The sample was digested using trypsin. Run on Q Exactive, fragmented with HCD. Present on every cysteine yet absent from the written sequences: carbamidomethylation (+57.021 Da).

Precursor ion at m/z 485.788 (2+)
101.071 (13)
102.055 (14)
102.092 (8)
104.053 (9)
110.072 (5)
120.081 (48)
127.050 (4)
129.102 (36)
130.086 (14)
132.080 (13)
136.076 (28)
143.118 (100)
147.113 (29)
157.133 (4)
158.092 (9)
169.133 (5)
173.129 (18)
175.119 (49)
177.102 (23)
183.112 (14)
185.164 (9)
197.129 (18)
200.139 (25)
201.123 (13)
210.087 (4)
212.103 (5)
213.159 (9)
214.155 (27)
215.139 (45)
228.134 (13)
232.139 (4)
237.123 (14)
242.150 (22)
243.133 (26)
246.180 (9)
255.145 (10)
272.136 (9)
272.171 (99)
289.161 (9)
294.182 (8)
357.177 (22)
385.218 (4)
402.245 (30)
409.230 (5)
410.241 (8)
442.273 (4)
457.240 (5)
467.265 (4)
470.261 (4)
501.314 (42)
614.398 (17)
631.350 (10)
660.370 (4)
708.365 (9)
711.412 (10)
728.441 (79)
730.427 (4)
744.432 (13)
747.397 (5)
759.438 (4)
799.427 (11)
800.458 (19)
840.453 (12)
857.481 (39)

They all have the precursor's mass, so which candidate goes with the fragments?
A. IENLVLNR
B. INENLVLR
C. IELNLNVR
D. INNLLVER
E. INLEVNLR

A

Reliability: near certain, 99%
Interpreted peaks:
imm E 102.055
y1-17 158.092
y1 175.119
a2 215.139
b2 243.133
y2-17 272.136
y2 289.161
b3 357.177
y3-17 385.218
y3 402.245
b4 470.261
y4 501.314
y5 614.398
y6-17 711.412
y6 728.441
y7-17 840.453
y7 857.481